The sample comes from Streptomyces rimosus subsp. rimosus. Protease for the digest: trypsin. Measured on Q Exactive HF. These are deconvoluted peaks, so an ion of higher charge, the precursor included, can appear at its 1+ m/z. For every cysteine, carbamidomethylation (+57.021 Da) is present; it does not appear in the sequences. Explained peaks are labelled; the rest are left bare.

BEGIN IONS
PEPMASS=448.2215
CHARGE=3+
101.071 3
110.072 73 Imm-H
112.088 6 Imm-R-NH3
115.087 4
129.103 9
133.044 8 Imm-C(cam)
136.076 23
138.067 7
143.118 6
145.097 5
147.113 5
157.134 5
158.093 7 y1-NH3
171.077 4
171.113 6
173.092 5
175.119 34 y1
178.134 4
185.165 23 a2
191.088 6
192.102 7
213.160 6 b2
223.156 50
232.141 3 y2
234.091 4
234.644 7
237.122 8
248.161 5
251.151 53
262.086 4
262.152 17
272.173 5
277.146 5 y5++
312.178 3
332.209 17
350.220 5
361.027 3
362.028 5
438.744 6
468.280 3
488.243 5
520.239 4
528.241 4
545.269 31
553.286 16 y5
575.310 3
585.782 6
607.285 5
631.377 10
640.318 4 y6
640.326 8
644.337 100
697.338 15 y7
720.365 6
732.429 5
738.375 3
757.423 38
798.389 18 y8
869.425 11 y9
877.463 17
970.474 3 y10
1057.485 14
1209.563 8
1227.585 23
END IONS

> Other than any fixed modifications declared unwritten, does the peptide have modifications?
The answer is no.

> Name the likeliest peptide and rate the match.
VLCTATGSPSHGR
Estimated probability: 0.99
Runners-up: none close

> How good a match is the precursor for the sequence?
The calculated m/z equals 448.2226; accordingly, the error equals -2.4 ppm.

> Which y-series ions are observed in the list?
y1, y2, y5, y6, y7, y8, y9 and y10.